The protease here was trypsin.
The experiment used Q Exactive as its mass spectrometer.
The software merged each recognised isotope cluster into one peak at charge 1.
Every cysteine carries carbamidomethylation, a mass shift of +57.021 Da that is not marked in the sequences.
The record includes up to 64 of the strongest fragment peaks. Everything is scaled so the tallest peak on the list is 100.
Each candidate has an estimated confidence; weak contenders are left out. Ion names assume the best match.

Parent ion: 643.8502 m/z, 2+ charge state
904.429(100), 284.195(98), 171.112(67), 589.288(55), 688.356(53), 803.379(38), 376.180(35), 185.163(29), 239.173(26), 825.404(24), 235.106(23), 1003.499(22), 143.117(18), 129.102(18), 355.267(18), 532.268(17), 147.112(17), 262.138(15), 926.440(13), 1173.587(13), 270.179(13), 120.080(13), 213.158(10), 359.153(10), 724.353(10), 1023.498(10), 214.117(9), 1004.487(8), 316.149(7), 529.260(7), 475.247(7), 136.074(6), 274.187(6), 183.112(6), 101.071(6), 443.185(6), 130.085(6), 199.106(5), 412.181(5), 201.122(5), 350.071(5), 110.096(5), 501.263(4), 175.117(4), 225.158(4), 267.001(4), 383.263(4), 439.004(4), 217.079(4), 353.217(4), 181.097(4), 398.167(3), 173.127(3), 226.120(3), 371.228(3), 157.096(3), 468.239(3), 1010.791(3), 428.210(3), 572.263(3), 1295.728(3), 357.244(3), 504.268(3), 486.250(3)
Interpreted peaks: 147.112 = y1 | 262.138 = y2 | 376.180 = y3 | 475.247 = y4 | 532.268 = y5 | 589.288 = y6 | 688.356 = y7 | 803.379 = y8 | 904.429 = y9 | 1003.499 = y10 | 171.112 = b2 | 284.195 = b3 | 383.263 = b4 | 129.102 = y1-H2O | 130.085 = y1-NH3 | 359.153 = y3-NH3 | 572.263 = y6-NH3 | 143.117 = a2 | 355.267 = a4 | 157.096 = int. VG | 173.127 = int. VT-CO | 183.112 = int. VT-H2O | 185.163 = int. LV-CO | 201.122 = int. VT | 213.158 = int. LV | 214.117 = int. VN | 217.079 = int. TD | 270.179 = int. GLV | 316.149 = int. VTD | 371.228 = int. GLVT
Match: IGLVTDVGGVNDK
Match confidence: 0.99
Molecular formula: C55H95N15O20
Monoisotopic mass: 1285.6878 Da
Precursor mass error: -1.5 ppm
Backbone bonds with an ion: 11 of 12
Order not fixed by the main ion series: I1-G2